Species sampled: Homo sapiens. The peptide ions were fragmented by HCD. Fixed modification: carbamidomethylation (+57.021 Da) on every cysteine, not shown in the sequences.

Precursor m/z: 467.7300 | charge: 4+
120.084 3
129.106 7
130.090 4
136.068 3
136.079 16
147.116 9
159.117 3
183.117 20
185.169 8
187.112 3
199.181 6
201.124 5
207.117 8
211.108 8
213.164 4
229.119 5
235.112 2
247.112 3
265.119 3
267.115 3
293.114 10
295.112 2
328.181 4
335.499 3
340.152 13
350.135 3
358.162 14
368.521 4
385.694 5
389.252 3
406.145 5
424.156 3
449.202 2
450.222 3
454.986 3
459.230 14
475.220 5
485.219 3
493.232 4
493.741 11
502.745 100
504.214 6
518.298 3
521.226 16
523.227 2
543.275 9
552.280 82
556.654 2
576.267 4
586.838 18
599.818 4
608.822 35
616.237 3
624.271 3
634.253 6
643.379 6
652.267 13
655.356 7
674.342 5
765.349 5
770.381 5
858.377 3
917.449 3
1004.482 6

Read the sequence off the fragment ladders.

Neutral mass 1866.891 Da (precursor m/z 467.7300, 4+).

y series read C-terminus first; origin at water plus a proton (19.018):
y 389.252: +370.234 = an open gap
y 518.298: +129.046 = E
y 655.356: +137.058 = H
y 770.381: +115.025 = D
y 917.449: +147.068 = F
y 1004.482: +87.033 = S
The last y ion falls 863.42 short of MH+, which corresponds to an open gap

b series read N-terminus first; origin at a proton (1.007):
b2 229.119: +228.112 = a gap that could be D + L/I, or E + V, or M + P
b3 358.162: +129.043 = E
b4 521.226: +163.064 = Y
b5 652.267: +131.041 = M
b6 765.349: +113.082 = L/I

b 765.349 plus y 1004.482 differs from the neutral mass plus two protons by 99.07 = V

So far the sequence reads <gap 228.112>EYMLVSFDHE<gap 370.234>, with masses in place of the unread parts. Each L may be isoleucine.

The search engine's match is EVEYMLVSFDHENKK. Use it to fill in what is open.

EV accounts for the 228.112 gap (calc. 228.111).
NKK accounts for the 370.234 gap (calc. 370.233).
The peptide's calculated mass is 1866.882 Da.

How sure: 0.99
Peak identities: {"a2": 201.12, "b2-H2O": 211.11, "b2": 229.12, "int. EY-CO": 265.12, "int. YM-CO": 267.12, "int. EY": 293.11, "int. YM": 295.11, "y5²⁺": 328.18, "y8³⁺": 335.50, "b3-H2O": 340.15, "int. SFD": 350.14, "b3": 358.16, "y9³⁺": 368.52, "y6²⁺": 385.69, "y3": 389.25, "int. EYM-H2O": 406.15, "int. EYM": 424.16, "int. VSFD": 449.20, "y7-H2O²⁺": 450.22, "y7²⁺": 459.23, "a4": 493.23, "y8-H2O²⁺": 493.74, "y8²⁺": 502.75, "y4": 518.30, "b4": 521.23, "int. VEYM": 523.23, "y9-H2O²⁺": 543.28, "y9²⁺": 552.28, "y10-H2O²⁺": 599.82, "y10²⁺": 608.82, "a5": 624.27, "b5-H2O": 634.25, "b5": 652.27, "y5": 655.36, "y11²⁺": 674.34, "b6": 765.35, "y6": 770.38, "y7": 917.45, "y8": 1004.48}